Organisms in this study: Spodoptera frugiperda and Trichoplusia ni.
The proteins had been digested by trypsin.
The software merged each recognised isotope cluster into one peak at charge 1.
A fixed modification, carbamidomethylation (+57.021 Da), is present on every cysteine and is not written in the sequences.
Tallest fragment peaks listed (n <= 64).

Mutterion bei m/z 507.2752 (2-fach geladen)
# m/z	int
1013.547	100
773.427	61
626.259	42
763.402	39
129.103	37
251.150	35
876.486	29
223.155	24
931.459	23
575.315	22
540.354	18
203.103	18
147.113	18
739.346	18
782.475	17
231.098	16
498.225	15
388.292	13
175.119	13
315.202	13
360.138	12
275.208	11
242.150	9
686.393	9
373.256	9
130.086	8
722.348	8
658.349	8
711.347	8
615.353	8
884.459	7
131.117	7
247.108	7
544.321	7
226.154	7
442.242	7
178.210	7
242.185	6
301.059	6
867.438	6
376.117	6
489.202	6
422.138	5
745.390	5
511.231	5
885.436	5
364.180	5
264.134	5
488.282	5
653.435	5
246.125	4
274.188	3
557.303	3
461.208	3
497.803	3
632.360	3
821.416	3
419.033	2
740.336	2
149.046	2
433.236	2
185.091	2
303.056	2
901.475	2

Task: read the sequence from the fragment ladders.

Since the precursor at m/z 507.2752 has charge 2+, its neutral mass is 1012.536 Da.

From the C-terminus, the y series, with water plus one proton (19.018) as its origin:
y1 147.113: +128.095 = K
y2 275.208: +128.095 = K
y3 388.292: +113.084 = L/I
y5 632.360: +244.068 = maybe D + E; order not shown
y6 763.402: +131.042 = M
y7 876.486: +113.084 = L/I
Delta mass, final y ion to intact peptide (MH+): 137.06 = H

The b ions, taken from the N-terminus, build up from a proton (1.007):
b2 251.150: +250.143 = maybe H + L/I; order not shown
b4 511.231: +260.081 = maybe E + M; order not shown
b5 626.259: +115.028 = D
b6 739.346: +113.087 = L/I
b7 867.438: +128.092 = K
Last b ion to whole peptide (MH+, less water): 128.09 = K

The complement of y 632.360 lies 129.04 from b 511.231: E

The peptide that matches is HLMEDIKK, with a calculated mass of 1012.538 Da. Telling L from I takes more than these masses.

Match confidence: 99%
Interpreted peaks:
147.113	y1+
275.208	y2+
388.292	y3+
632.360	y5+
763.402	y6+
876.486	y7+
251.150	b2+
511.231	b4+
626.259	b5+
739.346	b6+
867.438	b7+
129.103	y1-H2O+
130.086	y1-NH3+
745.390	y6-H2O+
364.180	b3-H2O+
223.155	a2+
711.347	a6+
1013.547	precursor+
376.117	int. MED
489.202	int. LMED